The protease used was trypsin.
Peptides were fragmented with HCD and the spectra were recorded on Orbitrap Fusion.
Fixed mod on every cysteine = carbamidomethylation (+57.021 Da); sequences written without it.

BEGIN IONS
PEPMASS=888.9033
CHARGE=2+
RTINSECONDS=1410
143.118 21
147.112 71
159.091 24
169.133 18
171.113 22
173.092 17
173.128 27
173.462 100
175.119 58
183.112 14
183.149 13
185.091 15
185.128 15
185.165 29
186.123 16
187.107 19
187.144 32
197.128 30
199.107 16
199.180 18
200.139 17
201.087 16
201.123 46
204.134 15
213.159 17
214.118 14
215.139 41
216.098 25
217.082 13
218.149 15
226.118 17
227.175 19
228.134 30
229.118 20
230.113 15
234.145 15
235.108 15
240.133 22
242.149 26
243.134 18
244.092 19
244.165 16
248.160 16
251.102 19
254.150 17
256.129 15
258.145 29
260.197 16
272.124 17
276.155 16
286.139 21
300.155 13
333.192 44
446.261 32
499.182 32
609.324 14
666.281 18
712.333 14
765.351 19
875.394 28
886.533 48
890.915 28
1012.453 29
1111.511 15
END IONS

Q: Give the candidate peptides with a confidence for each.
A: VADEHNVHYESYWK
Conf.: firm, 99%

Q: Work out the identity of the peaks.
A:
143.118: a2
147.112: y1
159.091: immonium W
171.113: b2
258.145: a3
286.139: b3
333.192: y2
666.281: b6
712.333: y5
765.351: b7
875.394: y6
1012.453: y7
1111.511: y8

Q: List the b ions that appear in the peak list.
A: b2, b3, b6 and b7.

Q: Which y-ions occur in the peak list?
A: y1, y2, y5, y6, y7 and y8.

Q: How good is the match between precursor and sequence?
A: The theoretical m/z is 888.9025, which gives an error of +1.0 ppm.

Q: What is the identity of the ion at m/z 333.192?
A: The peak at m/z 333.192 is assigned to y2, which represents the last 2 residues (WK), charge 1+.